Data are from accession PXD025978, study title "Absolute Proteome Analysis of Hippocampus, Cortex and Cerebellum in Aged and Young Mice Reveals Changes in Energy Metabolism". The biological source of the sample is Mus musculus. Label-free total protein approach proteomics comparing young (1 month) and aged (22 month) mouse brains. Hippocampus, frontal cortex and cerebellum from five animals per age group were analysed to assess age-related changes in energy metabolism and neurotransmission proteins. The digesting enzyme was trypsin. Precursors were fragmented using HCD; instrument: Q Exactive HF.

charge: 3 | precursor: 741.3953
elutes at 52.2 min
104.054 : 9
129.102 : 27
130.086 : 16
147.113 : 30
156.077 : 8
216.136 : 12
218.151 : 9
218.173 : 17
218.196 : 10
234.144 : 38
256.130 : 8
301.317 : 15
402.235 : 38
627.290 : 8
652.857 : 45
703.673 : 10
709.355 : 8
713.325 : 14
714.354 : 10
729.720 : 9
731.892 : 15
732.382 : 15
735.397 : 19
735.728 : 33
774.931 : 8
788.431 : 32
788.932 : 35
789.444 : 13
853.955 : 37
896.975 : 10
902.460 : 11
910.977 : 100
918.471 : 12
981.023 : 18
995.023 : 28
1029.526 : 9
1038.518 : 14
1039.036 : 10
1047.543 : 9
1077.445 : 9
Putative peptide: PSNPIRRPISADSAIMNPASK (fairly confident, 90%)
Mods: none; Precursor mass error: +0.2 ppm; Explained intensity: 71%; Cleavages seen: 7 of 20; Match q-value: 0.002; Residues whose order the peaks leave open: P1-D12, S13-A14, P18-A19
Labelled peaks: 104.05 immonium M | 129.10 y1-H2O | 130.09 y1-NH3 | 147.11 y1 | 216.14 y2-H2O | 234.14 y2 | 256.13 PAS internal | 402.24 y4 | 652.86 b12++ | 731.89 b14++ | 735.40 parent-H2O+++ | 735.73 parent-H2O+++ 13C | 788.43 b15++ | 788.93 b15++ 13C | 853.96 b16++ | 902.46 b17-NH3++ | 910.98 b17++ | 918.47 y9 | 995.02 b19++ | 1029.53 b20-H2O++